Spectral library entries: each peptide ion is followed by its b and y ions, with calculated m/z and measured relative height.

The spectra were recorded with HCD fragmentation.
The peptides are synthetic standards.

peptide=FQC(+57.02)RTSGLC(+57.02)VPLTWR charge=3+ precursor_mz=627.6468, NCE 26
[672.383,100] (y5)
[336.695,27] (y5^2)
[803.403,18] (y13^2)
[950.451,13] (b8)
[555.745,12] (b9^2)
[1209.550,11] (b10)
[771.451,10] (y6)
[931.482,9] (y7)
[1110.482,8] (b9)
[462.246,7] (y3)
[276.134,6] (b2)
[605.279,6] (b10^2)
[475.729,6] (b8^2)
[575.330,6] (y4)
[837.367,4] (b7)
[175.119,2] (y1)
[386.229,1] (y6^2)

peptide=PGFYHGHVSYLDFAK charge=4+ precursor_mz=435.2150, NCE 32
[398.680,100] (b7^2)
[480.245,86] (y4)
[491.730,58] (b9^2)
[218.150,57] (y2)
[365.218,53] (y3)
[147.113,46] (y1)
[593.329,38] (y5)
[448.214,34] (b8^2)
[796.353,32] (b7)
[328.156,20] (b9^3)
[155.081,20] (b2)
[302.150,17] (b3)
[659.294,14] (b6)
[756.393,13] (y6)
[602.272,10] (b5)
[573.262,9] (b10^2)
[465.213,8] (b4)
[843.425,8] (y7)
[183.113,4] (y3^2)
[895.421,4] (b8)
[982.453,4] (b9)
[687.317,4] (b12^2)
[266.122,3] (b7^3)
[301.640,3] (b5^2)
[420.205,2] (b11^3)
[425.216,2] (y11^3)
[297.168,2] (y5^2)

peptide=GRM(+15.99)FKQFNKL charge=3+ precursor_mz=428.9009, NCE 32
[508.234,100] (b4)
[132.102,87] (y1)
[361.165,72] (b3)
[214.130,69] (b2)
[260.197,56] (y2)
[636.329,53] (b5)
[456.231,43] (b7^2)
[382.697,41] (b6^2)
[521.308,39] (y4)
[374.240,27] (y3)
[513.253,27] (b8^2)
[764.387,21] (b6)
[261.158,18] (y4^2)
[577.300,18] (b9^2)
[614.337,16] (y9^2)
[318.668,15] (b5^2)
[536.286,13] (y8^2)
[649.367,12] (y5)
[911.456,8] (b7)
[181.086,8] (b3^2)

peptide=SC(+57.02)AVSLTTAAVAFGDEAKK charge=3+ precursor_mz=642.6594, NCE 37
[865.441,100] (y8)
[248.070,88] (b2)
[319.107,79] (b3)
[794.404,63] (y7)
[647.336,53] (y6)
[1035.547,49] (y10)
[964.510,47] (y9)
[147.113,35] (y1)
[1106.584,29] (y11)
[475.287,29] (y4)
[275.208,27] (y2)
[1207.632,26] (y12)
[346.245,24] (y3)
[1308.679,18] (y13)
[590.314,12] (y5)
[418.175,10] (b4)
[719.339,7] (b7)
[618.292,7] (b6)
[505.208,6] (b5)
[433.224,5] (y8^2)
[553.796,4] (y11^2)
[1421.763,4] (y14)
[482.759,3] (y9^2)
[604.320,3] (y12^2)
[654.843,3] (y13^2)
[711.385,3] (y14^2)

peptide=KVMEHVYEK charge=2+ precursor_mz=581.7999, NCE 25
[935.429,100] (y7)
[1034.498,76] (y8)
[1016.487,50] (b8)
[147.113,41] (y1)
[439.219,19] (y3)
[508.747,17] (b8^2)
[724.381,15] (b6)
[675.346,15] (y5)
[517.752,15] (y8^2)
[804.389,15] (y6)

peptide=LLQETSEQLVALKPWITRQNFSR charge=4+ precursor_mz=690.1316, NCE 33
[808.955,100] (y13^2)
[858.489,88] (y14^2)
[652.847,70] (y10^2)
[773.436,51] (y12^2)
[915.031,48] (y15^2)
[227.175,45] (b2)
[758.750,36] (y19^3)
[716.894,31] (y11^2)
[725.067,29] (y18^3)
[979.060,26] (y16^2)
[801.764,21] (y20^3)
[175.119,20] (y1)
[355.234,19] (b3)
[844.450,17] (y21^3)
[572.662,15] (y14^3)
[832.792,15] (b21^3)
[696.057,14] (y17^3)
[1087.097,12] (y18^2)
[1043.581,11] (y17^2)
[610.356,11] (y15^3)
[539.639,10] (y13^3)
[478.265,6] (y11^3)